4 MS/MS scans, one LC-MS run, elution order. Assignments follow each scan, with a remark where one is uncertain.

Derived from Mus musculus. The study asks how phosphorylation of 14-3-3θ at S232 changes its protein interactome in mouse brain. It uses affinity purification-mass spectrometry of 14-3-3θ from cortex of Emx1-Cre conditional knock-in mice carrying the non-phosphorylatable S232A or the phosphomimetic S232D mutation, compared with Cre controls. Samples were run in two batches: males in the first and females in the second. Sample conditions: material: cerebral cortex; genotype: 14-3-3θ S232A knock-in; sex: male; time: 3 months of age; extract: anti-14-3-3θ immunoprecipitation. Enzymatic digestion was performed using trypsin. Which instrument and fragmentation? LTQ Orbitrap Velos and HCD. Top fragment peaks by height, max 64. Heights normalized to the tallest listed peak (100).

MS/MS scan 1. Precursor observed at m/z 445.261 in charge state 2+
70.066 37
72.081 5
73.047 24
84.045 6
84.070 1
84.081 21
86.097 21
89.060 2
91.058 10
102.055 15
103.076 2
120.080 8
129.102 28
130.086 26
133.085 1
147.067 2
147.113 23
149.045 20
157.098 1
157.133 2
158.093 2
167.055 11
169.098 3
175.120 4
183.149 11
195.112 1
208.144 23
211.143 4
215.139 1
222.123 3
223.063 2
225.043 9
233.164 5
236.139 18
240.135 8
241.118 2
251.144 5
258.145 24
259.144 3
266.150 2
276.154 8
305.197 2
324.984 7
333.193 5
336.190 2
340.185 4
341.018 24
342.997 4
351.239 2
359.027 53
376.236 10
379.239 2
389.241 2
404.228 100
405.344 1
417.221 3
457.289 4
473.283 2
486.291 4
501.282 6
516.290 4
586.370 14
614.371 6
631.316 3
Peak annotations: no assignments
Peptide: unassigned

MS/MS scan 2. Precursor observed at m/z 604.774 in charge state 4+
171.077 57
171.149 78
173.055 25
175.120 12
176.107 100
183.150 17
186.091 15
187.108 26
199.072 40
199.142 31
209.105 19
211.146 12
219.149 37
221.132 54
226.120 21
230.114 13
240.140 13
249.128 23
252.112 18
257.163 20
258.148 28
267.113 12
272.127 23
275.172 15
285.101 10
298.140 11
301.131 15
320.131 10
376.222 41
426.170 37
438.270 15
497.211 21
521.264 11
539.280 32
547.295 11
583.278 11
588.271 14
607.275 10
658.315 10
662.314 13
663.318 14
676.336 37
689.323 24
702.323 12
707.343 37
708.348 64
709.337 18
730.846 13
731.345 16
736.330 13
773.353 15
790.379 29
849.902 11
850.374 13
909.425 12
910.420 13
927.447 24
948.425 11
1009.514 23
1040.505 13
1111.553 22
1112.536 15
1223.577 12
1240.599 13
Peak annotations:
275.17: y2
376.22: y3
539.28: y4
676.34: y5
226.12: y5+++
790.38: y6
927.45: y7
1111.55: y9
1240.60: y10
689.32: y11++
199.07: b2
298.14: b3
257.16: y2-H2O
258.15: y2-NH3
521.26: y4-H2O
773.35: y6-NH3
909.43: y7-H2O
910.42: y7-NH3
1223.58: y10-NH3
736.33: b13-H2O++
171.08: a2
Peptide: [Delta:H(2)C(2)]-GDVFTC[Carbamidomethyl]SVM[Oxidation]HEALHNHYTQK (fairly high)
PTMs: an acetaldehyde adduct on the N-terminus, carbamidomethylation on C6 and oxidation on M9
Share of listed intensity explained: 34%
Bonds covered: 11 of 19

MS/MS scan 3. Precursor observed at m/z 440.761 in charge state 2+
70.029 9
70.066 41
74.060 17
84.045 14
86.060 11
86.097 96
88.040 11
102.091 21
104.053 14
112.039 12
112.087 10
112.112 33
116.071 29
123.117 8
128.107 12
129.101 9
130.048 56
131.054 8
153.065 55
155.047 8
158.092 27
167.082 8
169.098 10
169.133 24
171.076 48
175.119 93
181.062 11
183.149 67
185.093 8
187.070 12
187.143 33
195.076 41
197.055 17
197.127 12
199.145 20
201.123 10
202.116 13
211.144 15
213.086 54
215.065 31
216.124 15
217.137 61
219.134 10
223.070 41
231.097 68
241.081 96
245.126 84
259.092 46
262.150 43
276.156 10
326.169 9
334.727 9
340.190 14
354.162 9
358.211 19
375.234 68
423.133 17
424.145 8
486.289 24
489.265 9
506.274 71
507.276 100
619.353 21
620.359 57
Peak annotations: no assignments
Peptide: none found

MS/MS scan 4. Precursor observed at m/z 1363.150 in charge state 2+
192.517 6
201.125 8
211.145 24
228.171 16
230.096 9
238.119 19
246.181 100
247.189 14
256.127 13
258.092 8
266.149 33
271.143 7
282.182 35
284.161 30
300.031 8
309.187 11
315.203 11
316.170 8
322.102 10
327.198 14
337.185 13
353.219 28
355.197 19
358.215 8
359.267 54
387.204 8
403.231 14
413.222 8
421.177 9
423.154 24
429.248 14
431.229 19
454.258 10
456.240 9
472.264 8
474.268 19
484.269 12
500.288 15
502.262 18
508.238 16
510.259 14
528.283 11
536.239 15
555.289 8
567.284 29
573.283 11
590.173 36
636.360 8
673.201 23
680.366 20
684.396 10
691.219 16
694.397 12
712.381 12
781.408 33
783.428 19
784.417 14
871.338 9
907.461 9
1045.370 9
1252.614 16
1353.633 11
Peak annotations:
246.18: y2
359.27: y3
510.26: y4
567.28: y5
680.37: y6
781.41: y7
256.13: b3
355.20: b4
502.26: b5
783.43: b8
228.17: y2-H2O
238.12: b3-H2O
337.19: b4-H2O
694.40: b7-H2O
474.27: a5
266.15: internal PSV-H2O
282.18: internal PLA
284.16: internal PSV
358.22: internal FPL
421.18: internal GC[Trioxidation]LV
423.15: internal TLGC[Trioxidation]
429.25: internal FPLA
431.23: internal PSVF
528.28: internal PSVFP
573.28: internal PSSTVT
691.22: internal PC[Carbamidomethyl]C[Carbamidomethyl]GDT
Peptide: APSVFPLAPC[Carbamidomethyl]C[Carbamidomethyl]GDTPSSTVTLGC[Trioxidation]LVK (low)